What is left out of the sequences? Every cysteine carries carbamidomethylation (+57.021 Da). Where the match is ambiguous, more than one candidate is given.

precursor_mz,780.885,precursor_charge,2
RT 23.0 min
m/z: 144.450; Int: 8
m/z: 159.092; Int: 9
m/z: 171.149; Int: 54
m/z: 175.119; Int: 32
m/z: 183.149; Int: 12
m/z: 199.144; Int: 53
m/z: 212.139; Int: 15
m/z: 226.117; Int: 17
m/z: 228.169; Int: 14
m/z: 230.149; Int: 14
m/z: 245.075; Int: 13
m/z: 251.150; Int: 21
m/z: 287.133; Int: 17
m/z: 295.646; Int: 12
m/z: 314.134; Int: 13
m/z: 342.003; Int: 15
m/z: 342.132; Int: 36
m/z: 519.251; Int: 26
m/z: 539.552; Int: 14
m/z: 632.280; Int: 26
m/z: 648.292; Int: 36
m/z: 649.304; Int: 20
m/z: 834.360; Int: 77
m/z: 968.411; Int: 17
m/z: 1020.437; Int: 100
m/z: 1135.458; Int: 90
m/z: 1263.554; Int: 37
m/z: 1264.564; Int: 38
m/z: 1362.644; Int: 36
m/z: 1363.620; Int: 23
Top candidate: VVVKDWGEESQER (near certain, 99%)
Modified residues: none
Calculated monoisotopic mass: 1559.7580 Da
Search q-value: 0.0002
From protein: 40S ribosomal protein S12 (MMYC01_208485, A0A175VQW5)
Organism: Madurella mycetomatis
Order taken from the database: G7-E8, S10-E12
Fragment matches: 175.119 y1, 519.251 y4, 648.292 y5, 834.360 y7, 1020.437 y8, 1135.458 y9, 1263.554 y10, 632.280 y10^2, 1362.644 y11, 199.144 b2, 287.133 y2-17, 171.149 a2, 228.169 int VK, 159.092 immonium W, 1264.564 y10+i

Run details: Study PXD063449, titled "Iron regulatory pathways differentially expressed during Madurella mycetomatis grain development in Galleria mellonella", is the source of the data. Sample origin: Madurella mycetomatis. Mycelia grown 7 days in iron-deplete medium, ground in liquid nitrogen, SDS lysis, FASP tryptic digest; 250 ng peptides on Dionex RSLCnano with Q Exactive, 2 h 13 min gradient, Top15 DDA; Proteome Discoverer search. The sample: strain: MM55; material: mycelia; treatment: iron limitation; time: 7 days; medium: iron-deplete yeast nitrogen base with glucose and glutamine, pH 6.5; extract: SDS lysate, FASP tryptic digest. The enzyme used for digestion was trypsin. The spectra come from Q Exactive, and fragmentation was by HCD.